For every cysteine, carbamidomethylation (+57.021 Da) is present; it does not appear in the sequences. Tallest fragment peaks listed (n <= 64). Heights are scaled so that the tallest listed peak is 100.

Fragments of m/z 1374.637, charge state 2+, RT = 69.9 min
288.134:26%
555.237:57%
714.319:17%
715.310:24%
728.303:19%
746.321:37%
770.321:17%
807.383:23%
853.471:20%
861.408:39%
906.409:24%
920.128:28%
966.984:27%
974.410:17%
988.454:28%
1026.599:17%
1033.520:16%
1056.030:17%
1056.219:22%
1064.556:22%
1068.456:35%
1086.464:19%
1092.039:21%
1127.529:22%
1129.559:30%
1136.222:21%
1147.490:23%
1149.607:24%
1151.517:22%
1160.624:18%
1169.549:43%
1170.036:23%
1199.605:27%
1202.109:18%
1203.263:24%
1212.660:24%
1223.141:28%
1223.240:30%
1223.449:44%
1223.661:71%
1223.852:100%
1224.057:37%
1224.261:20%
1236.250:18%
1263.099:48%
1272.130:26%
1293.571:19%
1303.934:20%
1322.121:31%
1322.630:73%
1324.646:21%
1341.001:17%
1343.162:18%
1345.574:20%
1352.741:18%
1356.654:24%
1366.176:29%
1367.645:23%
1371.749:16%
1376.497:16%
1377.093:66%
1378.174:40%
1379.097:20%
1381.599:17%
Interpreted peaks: 555.237: y(6)+ | 770.321: y(9)+ | 974.410: y(11)+ | 1345.574: y(14)+ | 746.321: b(7)+ | 1169.549: b(23)++ | 1322.121: b(26)++ | 728.303: b(7)-H2O+ | 1263.099: b(25)-NH3++ | 1322.630: b(26)++ M+1
Matches:
1. LADQCTGLQGFLVFHSFGGGTGSGFTS - 0.60

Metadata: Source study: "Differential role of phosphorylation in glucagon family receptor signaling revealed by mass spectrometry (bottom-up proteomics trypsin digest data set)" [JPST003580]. Species: Homo sapiens. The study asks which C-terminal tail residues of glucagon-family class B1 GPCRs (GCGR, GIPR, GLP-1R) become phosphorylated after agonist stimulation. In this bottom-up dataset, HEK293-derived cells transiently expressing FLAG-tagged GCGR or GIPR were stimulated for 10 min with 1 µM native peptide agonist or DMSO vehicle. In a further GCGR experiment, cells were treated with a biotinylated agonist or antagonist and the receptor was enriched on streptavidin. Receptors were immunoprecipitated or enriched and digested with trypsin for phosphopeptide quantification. The sample was digested using trypsin.